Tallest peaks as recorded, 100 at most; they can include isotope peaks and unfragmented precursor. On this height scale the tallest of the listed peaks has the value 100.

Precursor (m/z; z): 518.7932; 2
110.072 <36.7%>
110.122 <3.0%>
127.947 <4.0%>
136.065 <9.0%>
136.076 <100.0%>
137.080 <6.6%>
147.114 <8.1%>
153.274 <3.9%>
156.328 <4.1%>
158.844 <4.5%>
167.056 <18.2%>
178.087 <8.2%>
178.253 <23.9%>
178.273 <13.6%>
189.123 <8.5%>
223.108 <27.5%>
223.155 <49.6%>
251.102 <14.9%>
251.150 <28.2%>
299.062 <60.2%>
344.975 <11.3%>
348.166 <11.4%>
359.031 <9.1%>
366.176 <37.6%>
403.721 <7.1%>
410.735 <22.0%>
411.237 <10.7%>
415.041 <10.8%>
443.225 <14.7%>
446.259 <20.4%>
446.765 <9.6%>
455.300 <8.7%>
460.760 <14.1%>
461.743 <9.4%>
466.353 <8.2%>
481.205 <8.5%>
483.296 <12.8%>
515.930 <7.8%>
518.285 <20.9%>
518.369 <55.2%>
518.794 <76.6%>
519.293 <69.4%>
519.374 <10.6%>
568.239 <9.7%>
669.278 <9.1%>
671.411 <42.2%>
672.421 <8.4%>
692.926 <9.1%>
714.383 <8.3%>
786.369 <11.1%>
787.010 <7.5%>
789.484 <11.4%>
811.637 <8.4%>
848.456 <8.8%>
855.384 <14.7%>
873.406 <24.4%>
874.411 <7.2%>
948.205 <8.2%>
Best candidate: HIDPKTGVAV
Reliability: 0.90
Modifications: none
Calculated monoisotopic mass: 1035.5713 Da
Error: +0.5 ppm
Matched intensity: 36%
Bond coverage: 4 of 9
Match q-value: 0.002
Protein match: Nuclear pore membrane glycoprotein 210 (NUP210, Q8TEM1)
Organism: Homo sapiens
Precursor neutral mass: 1035.572 Da
Order not shown by the fragments: H1-I2, P4-K5, T6-V8, A9-V10
Fragment assignments:
| m/z | ion |
|---|---|
| 110.072 | imm. H |
| 189.123 | y2 |
| 223.155 | a2 |
| 251.150 | b2 |
| 348.166 | b3-H2O |
| 366.176 | b3 |
| 446.259 | y5 |
| 518.794 | parent^2 |
| 519.293 | parent^2 iso1 |
| 671.411 | y7 |
| 848.456 | b8 |

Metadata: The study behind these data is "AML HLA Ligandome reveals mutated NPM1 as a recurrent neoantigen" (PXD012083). The origin of the sample is Homo sapiens. Recorded for this sample: clinical group: acute myeloid leukemia; extract: HLA-bound peptides (immunoprecipitation). The spectra come from peptides that were not subjected to protease digestion. Fragmentation | HCD.